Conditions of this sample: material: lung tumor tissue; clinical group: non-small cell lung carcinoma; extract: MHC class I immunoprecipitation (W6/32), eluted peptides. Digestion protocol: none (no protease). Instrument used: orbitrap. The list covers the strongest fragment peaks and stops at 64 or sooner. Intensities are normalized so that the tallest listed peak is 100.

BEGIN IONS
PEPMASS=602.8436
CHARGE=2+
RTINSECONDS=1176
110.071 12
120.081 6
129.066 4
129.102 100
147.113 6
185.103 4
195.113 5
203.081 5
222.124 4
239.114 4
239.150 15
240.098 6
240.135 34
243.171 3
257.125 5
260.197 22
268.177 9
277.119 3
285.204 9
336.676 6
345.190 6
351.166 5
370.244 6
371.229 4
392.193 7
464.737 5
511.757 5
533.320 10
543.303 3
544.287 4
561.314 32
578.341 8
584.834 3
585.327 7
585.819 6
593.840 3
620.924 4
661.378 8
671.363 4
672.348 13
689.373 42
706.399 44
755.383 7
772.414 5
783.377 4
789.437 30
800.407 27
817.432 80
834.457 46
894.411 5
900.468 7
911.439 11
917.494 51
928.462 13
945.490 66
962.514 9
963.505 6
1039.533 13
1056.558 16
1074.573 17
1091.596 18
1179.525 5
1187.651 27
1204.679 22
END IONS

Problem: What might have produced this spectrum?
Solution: KRFEQQQKL - 0.99

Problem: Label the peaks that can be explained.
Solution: 260.197 is y2 +KL, 285.204 is b2 +KR, 561.314 is b4 +FE, 689.373 is b5 +Q, 345.190 is b5++, 817.432 is b6 +Q, 945.490 is b7 +Q, 243.171 is y2-NH3, 370.244 is y3-H2O, 371.229 is y3-NH3, 268.177 is b2-NH3, 543.303 is b4-H2O, 544.287 is b4-NH3, 671.363 is b5-H2O, 672.348 is b5-NH3, 336.676 is b5-NH3++, 800.407 is b6-NH3, 928.462 is b7-NH3, 464.737 is b7-NH3++, 1056.558 is b8-NH3, 533.320 is a4, 661.378 is a5, 789.437 is a6, 917.494 is a7, 593.840 is parent-H2O++, 1204.679 is parent, 120.081 is imm F